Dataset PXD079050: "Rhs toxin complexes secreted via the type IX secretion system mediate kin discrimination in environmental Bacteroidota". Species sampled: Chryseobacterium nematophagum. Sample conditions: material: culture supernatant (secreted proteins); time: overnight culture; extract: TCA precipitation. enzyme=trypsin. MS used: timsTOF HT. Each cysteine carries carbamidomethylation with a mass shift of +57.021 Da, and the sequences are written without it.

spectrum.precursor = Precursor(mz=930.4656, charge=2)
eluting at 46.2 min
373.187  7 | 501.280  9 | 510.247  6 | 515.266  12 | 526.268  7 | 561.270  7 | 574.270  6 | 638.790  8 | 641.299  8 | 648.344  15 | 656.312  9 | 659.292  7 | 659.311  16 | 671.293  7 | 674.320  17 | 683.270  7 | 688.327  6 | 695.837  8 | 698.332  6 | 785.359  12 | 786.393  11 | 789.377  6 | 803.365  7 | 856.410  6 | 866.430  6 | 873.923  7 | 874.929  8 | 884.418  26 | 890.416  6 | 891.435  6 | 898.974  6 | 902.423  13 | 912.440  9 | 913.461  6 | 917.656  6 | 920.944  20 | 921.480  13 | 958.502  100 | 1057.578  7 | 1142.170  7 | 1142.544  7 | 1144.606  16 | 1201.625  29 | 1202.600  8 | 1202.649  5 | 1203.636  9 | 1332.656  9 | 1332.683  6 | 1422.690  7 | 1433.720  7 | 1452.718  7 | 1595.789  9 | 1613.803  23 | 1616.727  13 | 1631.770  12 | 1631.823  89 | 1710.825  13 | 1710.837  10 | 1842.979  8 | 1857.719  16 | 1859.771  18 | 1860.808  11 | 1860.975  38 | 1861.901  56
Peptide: LDPTTMGSVPNVGLMAQ[Deamidated]K (0.90)
PTMs: deamidation on Q17
Mass error: -0.1 ppm
Explained intensity: 44%
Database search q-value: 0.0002
Peak identities:
510.25	b5-H2O
641.30	b6-H2O
648.34	y6
659.31	b6
785.36	b8-H2O
803.37	b8
873.92	y17 2+
884.42	b9-H2O
902.42	b9
958.50	y9
1057.58	y10
1144.61	y11
1201.63	y12
1332.66	y13
1433.72	y14
1613.80	y16-H2O
1631.82	y16